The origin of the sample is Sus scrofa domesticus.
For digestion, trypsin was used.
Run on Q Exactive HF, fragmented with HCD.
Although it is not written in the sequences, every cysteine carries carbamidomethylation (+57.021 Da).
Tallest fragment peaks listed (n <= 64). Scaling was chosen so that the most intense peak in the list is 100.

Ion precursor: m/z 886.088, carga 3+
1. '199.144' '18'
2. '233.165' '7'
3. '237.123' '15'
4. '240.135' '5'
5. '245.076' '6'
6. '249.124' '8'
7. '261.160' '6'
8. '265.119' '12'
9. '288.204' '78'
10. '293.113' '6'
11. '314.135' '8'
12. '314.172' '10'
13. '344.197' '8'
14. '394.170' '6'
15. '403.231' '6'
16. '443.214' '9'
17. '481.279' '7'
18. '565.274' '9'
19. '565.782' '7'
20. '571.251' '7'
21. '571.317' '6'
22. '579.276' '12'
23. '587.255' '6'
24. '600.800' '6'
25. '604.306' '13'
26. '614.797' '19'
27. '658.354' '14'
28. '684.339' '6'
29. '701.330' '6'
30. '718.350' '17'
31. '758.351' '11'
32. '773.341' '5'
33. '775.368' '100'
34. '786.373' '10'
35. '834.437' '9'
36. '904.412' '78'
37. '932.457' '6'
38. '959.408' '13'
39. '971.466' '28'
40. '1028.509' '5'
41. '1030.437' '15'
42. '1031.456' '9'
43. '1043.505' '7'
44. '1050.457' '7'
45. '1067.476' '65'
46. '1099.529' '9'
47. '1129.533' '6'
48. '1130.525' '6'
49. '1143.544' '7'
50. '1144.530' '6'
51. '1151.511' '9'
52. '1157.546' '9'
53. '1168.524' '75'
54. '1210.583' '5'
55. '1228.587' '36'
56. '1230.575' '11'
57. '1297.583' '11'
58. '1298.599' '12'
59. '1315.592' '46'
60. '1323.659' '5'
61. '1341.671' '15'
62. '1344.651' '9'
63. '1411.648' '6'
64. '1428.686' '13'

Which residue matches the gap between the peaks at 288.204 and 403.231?
For a gap of 115.027, the match is aspartate (D), with residue mass 115.027.

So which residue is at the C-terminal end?
It is arginine (R).

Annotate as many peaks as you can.
ion	m/z
y2 +IR	288.204
y3 +D	403.231
y5 +SN	604.306
y6 +N	718.350
y7 +G	775.368
y8 +E	904.412
y9 +Y	1067.476
y10 +T	1168.524
y11 +F	1315.592
y12 +L	1428.686
b2 +VV	199.144
b3 +D	314.172
b4 +E	443.214
b9	971.466
b10 +W	1157.546
b10 2+	579.276
b11 +A	1228.587
b11 2+	614.797
b12 +L	1341.671
y7-NH3	758.351
y9-NH3	1050.457
y11-H2O	1297.583
y12-NH3	1411.648
b11-H2O	1210.583
b12-H2O	1323.659
internal LF-CO	233.165
internal TY-CO	237.123
internal DE	245.076
internal FT	249.124
internal LF	261.160
internal TY	265.119
internal YE	293.113
internal PTD	314.135
internal PTDWA	571.251
internal PTDWAL	684.339

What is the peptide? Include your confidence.
1. VVDEKSPTDWALFTYEGNSNDIR (very high)

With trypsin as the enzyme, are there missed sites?
Total missed: 1 (after K5).

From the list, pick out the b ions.
b2, b3, b4, b9, b10, b11 and b12.